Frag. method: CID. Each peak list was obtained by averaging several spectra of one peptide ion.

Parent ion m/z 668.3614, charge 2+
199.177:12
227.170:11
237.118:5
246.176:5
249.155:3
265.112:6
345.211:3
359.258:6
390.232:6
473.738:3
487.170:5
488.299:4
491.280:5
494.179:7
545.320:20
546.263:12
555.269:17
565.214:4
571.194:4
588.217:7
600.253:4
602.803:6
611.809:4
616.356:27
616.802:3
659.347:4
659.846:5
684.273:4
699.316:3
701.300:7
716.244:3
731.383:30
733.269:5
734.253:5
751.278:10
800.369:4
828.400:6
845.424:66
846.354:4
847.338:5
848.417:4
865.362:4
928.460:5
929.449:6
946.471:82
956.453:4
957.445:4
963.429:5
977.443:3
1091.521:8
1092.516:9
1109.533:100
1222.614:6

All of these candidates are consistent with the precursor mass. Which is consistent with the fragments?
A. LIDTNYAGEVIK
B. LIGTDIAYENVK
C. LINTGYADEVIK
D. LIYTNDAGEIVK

Best fit: D

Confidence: secure, 99%
Fragment assignments:
246.176 → y2+
359.258 → y3+
488.299 → y4+
545.320 → y5+
616.356 → y6+
731.383 → y7+
845.424 → y8+
946.471 → y9+
473.738 → y9++
1109.533 → y10+
555.269 → y10++
1222.614 → y11+
611.809 → y11++
227.170 → b2+
390.232 → b3+
491.280 → b4+
977.443 → b9+
828.400 → y8-NH3+
928.460 → y9-H2O+
929.449 → y9-NH3+
1091.521 → y10-H2O+
546.263 → y10-H2O++
602.803 → y11-H2O++
199.177 → a2+
659.347 → prec-H2O++
237.118 → internal-YT-CO
265.112 → internal-YT
494.179 → internal-YTND
659.846 → prec-H2O++ M+1
1092.516 → y10-H2O+ M+1